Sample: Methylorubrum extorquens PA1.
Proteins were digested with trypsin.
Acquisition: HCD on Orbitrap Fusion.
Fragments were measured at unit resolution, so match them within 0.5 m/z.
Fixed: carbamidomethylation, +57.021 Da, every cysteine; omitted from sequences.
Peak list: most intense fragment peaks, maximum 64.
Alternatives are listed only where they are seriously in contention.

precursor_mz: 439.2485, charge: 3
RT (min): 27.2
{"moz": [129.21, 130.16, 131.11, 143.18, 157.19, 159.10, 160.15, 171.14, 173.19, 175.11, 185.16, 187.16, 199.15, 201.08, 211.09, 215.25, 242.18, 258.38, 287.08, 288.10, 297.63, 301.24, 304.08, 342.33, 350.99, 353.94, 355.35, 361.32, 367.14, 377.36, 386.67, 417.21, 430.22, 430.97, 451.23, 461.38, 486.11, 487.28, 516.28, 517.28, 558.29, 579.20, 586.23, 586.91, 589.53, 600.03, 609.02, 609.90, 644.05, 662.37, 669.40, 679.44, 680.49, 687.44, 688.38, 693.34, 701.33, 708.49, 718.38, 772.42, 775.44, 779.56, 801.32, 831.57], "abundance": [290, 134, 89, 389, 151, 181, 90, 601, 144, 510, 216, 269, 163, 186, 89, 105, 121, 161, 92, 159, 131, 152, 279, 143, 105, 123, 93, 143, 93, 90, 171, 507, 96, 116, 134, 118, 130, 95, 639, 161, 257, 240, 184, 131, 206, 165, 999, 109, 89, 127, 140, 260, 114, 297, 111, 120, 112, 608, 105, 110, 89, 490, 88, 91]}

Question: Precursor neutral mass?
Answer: Evaluating 3 × (m/z − 1.00728) gives 1314.724 Da.

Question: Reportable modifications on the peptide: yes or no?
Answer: Nope.

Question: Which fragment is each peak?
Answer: 175.11 -> y1 +R | 304.08 -> y2 +E | 417.21 -> y3 +I | 516.28 -> y4 +V | 558.29 -> y10^2 | 609.02 -> y11^2 +T | 201.08 -> b2 +VT | 586.23 -> b6 | 287.08 -> y2-17 | 517.28 -> y4+i

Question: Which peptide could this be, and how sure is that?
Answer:
* VTGRGDTIVIER: confident

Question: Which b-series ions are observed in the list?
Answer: b2 and b6.

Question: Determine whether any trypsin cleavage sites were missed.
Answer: 1 altogether: after R4.

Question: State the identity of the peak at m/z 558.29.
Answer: For m/z 558.29, the assignment is y10^2: the last 10 residues (GRGDTIVIER), charge 2+.